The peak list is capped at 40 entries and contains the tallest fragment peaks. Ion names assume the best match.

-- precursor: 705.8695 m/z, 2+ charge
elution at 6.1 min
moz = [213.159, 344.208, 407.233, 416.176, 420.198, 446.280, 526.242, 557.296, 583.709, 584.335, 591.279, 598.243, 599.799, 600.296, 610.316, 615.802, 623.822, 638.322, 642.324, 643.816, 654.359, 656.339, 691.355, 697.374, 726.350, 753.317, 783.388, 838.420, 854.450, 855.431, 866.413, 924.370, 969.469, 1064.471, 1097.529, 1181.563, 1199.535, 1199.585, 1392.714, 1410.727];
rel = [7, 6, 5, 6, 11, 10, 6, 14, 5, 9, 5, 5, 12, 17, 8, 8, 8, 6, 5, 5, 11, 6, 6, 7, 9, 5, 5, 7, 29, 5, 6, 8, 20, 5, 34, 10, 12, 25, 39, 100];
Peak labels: 213.16 = b(2) | 416.18 = internal TQDA | 446.28 = y(4) | 557.30 = b(5) | 591.28 = y(11)-NH3²⁺ | 599.80 = y(11)²⁺ | 600.30 = y(11)²⁺ M+1 | 610.32 = b(6)-H2O | 623.82 = b(12)-H2O²⁺ | 654.36 = y(6) | 656.34 = y(12)²⁺ | 854.45 = y(8) | 969.47 = y(9) | 1097.53 = y(10) | 1181.56 = y(11)-NH3
Match: VLTQDAEAHGNKK
Confidence: 0.99
Modifications: none; Molecular formula: C59H99N19O21; Monoisotopic mass: 1409.7263 Da; Matched intensity: 38%; Bond coverage: 7 of 12; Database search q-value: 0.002; Protein match: EF-hand calcium-binding domain-containing protein 5 (Efcab5, A0JP43); Measured neutral mass: 1409.724 Da; Order taken from the database: A6-E7, A8-H9, G10-K13

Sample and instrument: The sample originates from Mus musculus. Experimental condition: method: nanoLC-MS/MS, timsTOF Pro. Enzyme used for proteolysis: trypsin.